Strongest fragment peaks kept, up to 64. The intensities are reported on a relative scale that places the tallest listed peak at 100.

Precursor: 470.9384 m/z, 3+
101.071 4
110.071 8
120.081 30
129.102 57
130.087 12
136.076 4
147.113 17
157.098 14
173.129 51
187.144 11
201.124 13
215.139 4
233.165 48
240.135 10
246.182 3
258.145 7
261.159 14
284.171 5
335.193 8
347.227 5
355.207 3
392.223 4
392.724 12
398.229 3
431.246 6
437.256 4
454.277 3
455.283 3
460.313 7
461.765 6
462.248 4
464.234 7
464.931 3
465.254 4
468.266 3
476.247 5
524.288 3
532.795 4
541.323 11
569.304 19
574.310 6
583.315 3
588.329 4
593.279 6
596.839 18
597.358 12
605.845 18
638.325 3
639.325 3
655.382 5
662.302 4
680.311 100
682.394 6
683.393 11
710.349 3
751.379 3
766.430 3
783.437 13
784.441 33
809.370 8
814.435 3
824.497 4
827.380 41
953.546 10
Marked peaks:
mz,ion
147.113,y(1)
246.182,y(2)
347.227,y(3)
460.313,y(4)
824.497,y(7)
953.546,y(8)
541.323,y(9)^2+
605.845,y(10)^2+
655.382,y(11)^2+
437.256,y(11)^3+
201.124,b(2)
814.435,b(7)
476.247,b(8)^2+
532.795,b(9)^2+
583.315,b(10)^2+
129.102,y(1)-18
130.087,y(1)-17
468.266,y(8)-18^2+
596.839,y(10)-18^2+
574.310,b(10)-18^2+
173.129,a(2)
464.931,parent-18^3+
465.254,parent-17^3+
110.071,Imm-H
Proposed peptide: TVEKENLHITVK
Conf.: 99%
Lower-ranked matches: nothing close
PTMs: none | Precursor mass error: +3.9 ppm | Bonds covered: 10 of 11 | Order taken from the database: N6-L7
Another precursor seems to contribute: GVTIDVAHK (2+, m/z 470.27): b(2) 157.098, b(3) 258.145, y(2) 284.171, y(3) 355.207, y(4) 454.277, y(5) 569.304, y(6) 682.394, y(7) 783.437

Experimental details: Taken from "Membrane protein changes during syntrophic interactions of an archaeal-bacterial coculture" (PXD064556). The study covers Nitratidesulfovibrio vulgaris str. Hildenborough and Methanococcus maripaludis S2. Conditions of this sample: treatment: monoculture; material: whole cells; medium: CCMA medium, anaerobic, 37 °C; time: stationary phase. Proteins were proteolysed with trypsin. Acquired on Orbitrap Exploris 480 with HCD.